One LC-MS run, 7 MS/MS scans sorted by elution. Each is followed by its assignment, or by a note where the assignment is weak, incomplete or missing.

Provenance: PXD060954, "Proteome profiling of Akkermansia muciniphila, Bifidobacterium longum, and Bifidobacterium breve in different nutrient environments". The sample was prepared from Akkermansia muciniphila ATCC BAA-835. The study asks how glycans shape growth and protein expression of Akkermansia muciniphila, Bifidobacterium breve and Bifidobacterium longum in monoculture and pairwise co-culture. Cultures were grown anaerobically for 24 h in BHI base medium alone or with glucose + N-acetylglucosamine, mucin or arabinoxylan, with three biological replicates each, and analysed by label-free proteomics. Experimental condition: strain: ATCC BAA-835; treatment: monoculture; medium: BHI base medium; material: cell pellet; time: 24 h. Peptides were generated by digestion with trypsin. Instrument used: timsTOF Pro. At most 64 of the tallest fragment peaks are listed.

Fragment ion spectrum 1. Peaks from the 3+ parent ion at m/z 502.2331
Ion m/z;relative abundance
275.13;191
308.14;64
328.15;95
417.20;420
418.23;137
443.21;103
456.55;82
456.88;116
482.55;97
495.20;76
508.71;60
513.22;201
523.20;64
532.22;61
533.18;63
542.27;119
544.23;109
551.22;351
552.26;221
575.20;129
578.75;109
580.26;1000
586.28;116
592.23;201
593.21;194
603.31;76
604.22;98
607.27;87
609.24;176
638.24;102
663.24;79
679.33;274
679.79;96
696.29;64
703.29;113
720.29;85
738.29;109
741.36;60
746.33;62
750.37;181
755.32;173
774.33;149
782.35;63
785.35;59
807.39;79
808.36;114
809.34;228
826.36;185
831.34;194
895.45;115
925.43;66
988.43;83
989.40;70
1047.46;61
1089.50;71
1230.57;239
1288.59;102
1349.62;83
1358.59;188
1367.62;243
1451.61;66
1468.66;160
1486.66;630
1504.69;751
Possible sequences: unknown

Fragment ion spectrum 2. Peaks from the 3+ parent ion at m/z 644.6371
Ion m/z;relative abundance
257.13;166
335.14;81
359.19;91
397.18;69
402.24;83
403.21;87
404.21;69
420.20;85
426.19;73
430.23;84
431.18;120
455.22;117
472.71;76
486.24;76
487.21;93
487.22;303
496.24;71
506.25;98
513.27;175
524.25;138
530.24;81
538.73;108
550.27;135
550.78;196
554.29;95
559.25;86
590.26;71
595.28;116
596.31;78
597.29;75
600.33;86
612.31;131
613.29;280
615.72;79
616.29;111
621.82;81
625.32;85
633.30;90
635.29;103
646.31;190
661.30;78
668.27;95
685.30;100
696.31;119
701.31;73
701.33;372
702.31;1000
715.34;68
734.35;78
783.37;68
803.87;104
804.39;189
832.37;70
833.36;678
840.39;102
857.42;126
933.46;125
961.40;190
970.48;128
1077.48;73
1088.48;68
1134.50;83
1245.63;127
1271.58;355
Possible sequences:
1. AANAGGVATSGLEMSQN(-nh3)SQR (prob. 20%)
2. AANAGGVATSGLEMSQNSQ(-nh3)R (prob. 15%)
3. anything else (prob. 65%)
Too few site-determining ions to place the modification firmly.
Fragment matches, assuming the first:
702.31 → y6
833.36 → y7
487.22 → y4
257.13 → b3
524.25 → b7-NH3
612.31 → b8
970.48 → b12
857.42 → b11
696.31 → y13++
595.28 → b8-NH3
840.39 → b11-NH3
685.30 → y6-NH3
359.19 → internal-VATS
783.37 → b10-NH3

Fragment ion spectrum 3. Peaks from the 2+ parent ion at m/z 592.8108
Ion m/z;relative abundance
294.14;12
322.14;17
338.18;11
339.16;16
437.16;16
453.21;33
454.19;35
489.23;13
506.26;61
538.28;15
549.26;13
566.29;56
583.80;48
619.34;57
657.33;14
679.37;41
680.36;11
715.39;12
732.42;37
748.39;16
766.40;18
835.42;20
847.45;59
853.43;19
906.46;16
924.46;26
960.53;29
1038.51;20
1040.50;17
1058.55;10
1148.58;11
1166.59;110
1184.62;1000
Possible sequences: unidentified

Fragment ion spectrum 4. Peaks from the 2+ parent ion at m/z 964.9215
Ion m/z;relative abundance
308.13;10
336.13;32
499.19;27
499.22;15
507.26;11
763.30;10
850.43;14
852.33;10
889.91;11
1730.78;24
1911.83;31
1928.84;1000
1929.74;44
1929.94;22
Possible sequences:
1. T(-h2o)DHYYTSETENVGQFR (prob. 25%)
2. TD(-h2o)HYYTSETENVGQFR (prob. 15%)
3. anything else (prob. 60%)
Too few site-determining ions to place the modification firmly.
Fragment matches, assuming the first:
1928.84 → parent
336.13 → b3
499.19 → b4
1730.78 → y14
507.26 → y4
308.13 → a3
763.30 → b6

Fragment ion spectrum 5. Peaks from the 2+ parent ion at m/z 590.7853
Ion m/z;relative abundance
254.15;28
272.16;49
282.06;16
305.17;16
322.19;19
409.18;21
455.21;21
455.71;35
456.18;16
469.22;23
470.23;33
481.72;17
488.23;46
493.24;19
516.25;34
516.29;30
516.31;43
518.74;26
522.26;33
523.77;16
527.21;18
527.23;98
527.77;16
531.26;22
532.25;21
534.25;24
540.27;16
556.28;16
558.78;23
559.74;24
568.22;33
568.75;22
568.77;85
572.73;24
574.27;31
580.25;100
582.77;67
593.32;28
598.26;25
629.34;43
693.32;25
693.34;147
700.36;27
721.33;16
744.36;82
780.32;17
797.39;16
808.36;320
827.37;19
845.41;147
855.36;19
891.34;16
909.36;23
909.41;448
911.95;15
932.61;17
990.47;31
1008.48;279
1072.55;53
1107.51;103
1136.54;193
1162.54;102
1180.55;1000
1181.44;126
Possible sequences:
1. TAVTDIE(-h2o)M(ox)FR (prob. 85%)
2. anything else (prob. 15%)
Formula: C51H81N13O17S | Source protein: Elongation factor Tu (tuf, B2UQY9)
Fragment matches:
909.41 → y7
808.36 → y6
1008.48 → y8
845.41 → y7-CH4SO
693.34 → y5
580.25 → y4
744.36 → y6-CH4SO
272.16 → b3
488.23 → b5
629.34 → y5-CH4SO
516.25 → y4-CH4SO
470.23 → b5-H2O
990.47 → y8-H2O
254.15 → b3-H2O
469.22 → y3
531.26 → y9-H2O++
455.21 → y7++
322.19 → y2
540.27 → y9++

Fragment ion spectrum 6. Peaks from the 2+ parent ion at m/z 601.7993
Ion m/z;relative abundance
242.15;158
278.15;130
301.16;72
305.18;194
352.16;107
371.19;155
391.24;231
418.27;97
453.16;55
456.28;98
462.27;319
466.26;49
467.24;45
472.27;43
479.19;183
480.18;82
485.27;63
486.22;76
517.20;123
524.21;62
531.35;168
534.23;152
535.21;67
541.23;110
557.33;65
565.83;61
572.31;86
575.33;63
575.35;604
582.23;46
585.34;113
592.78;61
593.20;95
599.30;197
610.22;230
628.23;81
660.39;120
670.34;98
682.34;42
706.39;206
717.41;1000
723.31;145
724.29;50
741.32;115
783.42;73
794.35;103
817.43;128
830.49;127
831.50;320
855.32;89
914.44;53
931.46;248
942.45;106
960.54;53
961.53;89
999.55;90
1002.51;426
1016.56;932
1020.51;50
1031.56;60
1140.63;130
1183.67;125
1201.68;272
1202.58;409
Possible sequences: unassigned

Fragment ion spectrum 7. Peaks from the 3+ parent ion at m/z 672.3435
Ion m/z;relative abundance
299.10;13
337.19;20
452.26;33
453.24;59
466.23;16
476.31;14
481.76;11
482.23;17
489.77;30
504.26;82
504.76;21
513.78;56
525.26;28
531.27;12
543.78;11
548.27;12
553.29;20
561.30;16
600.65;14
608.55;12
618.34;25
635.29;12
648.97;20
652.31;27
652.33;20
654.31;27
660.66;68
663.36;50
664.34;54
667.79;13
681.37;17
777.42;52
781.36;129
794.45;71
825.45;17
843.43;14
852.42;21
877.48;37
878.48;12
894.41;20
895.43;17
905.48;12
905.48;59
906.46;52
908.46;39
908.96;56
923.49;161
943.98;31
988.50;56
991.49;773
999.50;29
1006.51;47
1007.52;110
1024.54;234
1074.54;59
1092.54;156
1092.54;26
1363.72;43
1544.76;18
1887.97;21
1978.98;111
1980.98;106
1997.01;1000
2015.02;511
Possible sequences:
1. QALRPDLETPIEWEW(kyn)K (prob. 90%)
Formula: C92H139N23O28 | Source protein: OsmC family protein (Amuc_1538, B2ULH2)
Fragment matches:
991.49 → y7
2015.02 → parent
1024.54 → b9
923.49 → b8
1092.54 → y8
781.36 → y5
1007.52 → b9-NH3
504.26 → b9-NH3++
794.45 → b7
905.48 → b8-H2O
1074.54 → y8-H2O
453.24 → b8-H2O++
908.96 → y14++ M+1
664.34 → b6-NH3
906.46 → b8-NH3
777.42 → b7-NH3
663.36 → b6-H2O
1363.72 → b12
908.46 → y14++
452.26 → b4-NH3
943.98 → y15++
652.31 → y4
337.19 → y2
681.37 → b6
561.30 → b10++
466.23 → y3
843.43 → y13-NH3++
635.29 → y4-NH3